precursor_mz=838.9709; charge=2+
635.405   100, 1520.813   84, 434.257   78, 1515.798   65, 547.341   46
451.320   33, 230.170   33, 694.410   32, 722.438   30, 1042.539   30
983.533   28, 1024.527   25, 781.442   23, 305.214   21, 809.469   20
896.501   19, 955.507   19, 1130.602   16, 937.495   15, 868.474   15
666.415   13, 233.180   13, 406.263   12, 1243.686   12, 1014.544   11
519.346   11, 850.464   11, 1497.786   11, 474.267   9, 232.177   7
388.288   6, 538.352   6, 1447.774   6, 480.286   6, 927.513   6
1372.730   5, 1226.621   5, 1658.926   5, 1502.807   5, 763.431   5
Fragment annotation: 451.320 y1, 538.352 y2, 635.405 y3, 722.438 y4, 809.469 y5, 896.501 y6, 983.533 y7, 1130.602 y8, 1243.686 y9, 434.257 b1, 547.341 b2, 694.410 b3, 781.442 b4, 868.474 b5, 955.507 b6, 1042.539 b7, 1226.621 b9, 763.431 b4-H2O, 850.464 b5-H2O, 937.495 b6-H2O, 1024.527 b7-H2O, 406.263 a1, 519.346 a2, 666.415 a3, 927.513 a6, 1014.544 a7, 305.214 tag ion
Best hit: (tmtpro)-ELFSSSSPSK(tmtpro)
Confidence: 99%
Elemental formula: C62[13C]14H123N13[15N]4O24
Calculated monoisotopic mass: 1675.9278 Da
Precursor mass error: -0.3 ppm
Intensity explained: 72%
Bond coverage: 9 of 9
Measured neutral mass: 1675.927 Da
Stretches of unproven order: none

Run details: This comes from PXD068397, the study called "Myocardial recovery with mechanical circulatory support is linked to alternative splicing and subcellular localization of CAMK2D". This sample is of Homo sapiens origin. The proteins had been digested by trypsin. These spectra were measured on Q Exactive HF-X. The peak lists were processed by MaxQuant, which moves fragments of known charge to their 1+ m/z.